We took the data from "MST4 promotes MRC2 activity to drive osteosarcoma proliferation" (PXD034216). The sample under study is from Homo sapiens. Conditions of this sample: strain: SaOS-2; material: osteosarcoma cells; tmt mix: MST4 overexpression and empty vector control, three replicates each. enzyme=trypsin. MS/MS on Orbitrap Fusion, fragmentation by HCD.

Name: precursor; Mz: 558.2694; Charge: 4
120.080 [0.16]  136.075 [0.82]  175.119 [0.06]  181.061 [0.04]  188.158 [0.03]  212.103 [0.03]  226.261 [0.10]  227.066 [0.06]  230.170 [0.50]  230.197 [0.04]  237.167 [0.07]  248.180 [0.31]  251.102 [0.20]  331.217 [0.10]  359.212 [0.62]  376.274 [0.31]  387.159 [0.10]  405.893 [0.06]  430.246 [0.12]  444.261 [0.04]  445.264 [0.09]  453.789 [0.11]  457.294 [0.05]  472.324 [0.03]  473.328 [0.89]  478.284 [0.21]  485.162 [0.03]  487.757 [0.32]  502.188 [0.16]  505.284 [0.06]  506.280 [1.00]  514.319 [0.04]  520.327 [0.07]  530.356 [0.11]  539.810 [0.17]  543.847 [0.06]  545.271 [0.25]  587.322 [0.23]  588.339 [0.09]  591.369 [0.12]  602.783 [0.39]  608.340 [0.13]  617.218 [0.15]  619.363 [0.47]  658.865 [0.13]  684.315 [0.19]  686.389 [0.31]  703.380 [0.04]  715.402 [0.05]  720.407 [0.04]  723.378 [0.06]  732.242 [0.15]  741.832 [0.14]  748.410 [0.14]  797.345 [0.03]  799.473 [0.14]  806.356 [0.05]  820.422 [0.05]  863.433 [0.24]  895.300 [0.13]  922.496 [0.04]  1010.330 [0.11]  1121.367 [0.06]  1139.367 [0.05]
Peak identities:
  506.280 b2
  473.328 y2
  136.075 immonium Y
  359.212 b1
  230.170 cleaved tag
  619.363 b3
  602.783 y8²⁺
  487.757 y6²⁺
  376.274 y1
  545.271 y7²⁺
  863.433 b5
  478.284 a2
  684.315 y9²⁺
  502.188 int. DDDR
  120.080 immonium F
  748.410 b4
  741.832 y10²⁺
  591.369 a3
  430.246 y5²⁺
  331.217 a1
  387.159 int. DDR
  237.167 y2²⁺
  806.356 y11²⁺
  703.380 y4
  720.407 a4
  797.345 y11-H2O²⁺
Assignment: [TMT6plex]-EFLEDYDDDRDDPK[TMT6plex]
Match probability: 0.99
Mods: a TMT 6/10/11-plex tag on the N-terminus and a TMT 6/10/11-plex tag on K14
Elemental formula: C91[13C]8H146N20[15N]2O36
Theoretical neutral mass: 2229.0479 Da
Precursor error: +0.3 ppm
Share of listed intensity explained: 67%
Backbone bonds with an ion: 12 of 13
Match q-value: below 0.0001
Protein match: RNA-binding protein 25 (RBM25, P49756)
Residues: 498-511
Taxon: Homo sapiens
Observed mass: 2229.048 Da